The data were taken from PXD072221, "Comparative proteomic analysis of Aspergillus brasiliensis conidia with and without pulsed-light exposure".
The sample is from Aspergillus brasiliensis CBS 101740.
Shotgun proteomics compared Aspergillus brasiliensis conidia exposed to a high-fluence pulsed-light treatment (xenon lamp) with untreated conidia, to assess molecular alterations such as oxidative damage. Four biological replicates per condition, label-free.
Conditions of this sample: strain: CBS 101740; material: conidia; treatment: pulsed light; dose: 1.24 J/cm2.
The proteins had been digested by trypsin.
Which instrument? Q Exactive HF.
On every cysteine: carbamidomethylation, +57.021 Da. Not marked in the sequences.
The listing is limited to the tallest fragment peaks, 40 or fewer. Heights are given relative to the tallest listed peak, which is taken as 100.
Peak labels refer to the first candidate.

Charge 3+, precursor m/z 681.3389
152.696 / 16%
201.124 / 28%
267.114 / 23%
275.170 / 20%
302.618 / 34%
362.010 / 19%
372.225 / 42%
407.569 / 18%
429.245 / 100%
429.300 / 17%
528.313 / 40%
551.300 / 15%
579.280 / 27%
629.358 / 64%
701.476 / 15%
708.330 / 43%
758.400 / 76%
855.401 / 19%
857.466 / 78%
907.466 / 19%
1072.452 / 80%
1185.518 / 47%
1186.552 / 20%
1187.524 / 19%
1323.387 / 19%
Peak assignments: {"y2-NH3": 201.124, "y3": 275.170, "y4": 372.225, "y5": 429.245, "y6": 528.313, "b6": 579.280, "y7": 629.358, "b7": 708.330, "y8": 758.400, "b8": 855.401, "y9": 857.466, "b10": 1072.452, "b11": 1185.518}
Assignment: GDVLGHEFCGIVETVGPGAK
ID confidence: firm, 99%
Modifications: only the fixed ones | Calculated monoisotopic mass: 2040.9939 Da | Cleavages seen: 11 of 19 | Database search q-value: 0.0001 | Protein match: Alcohol dehydrogenase-like N-terminal domain-containing protein (ASPBRDRAFT_45633, A0A1L9UCB3) | Organism: Aspergillus brasiliensis | Precursor neutral mass: 2040.995 Da | Residues whose order the peaks leave open: G1-H6, C9-G10, G18-K20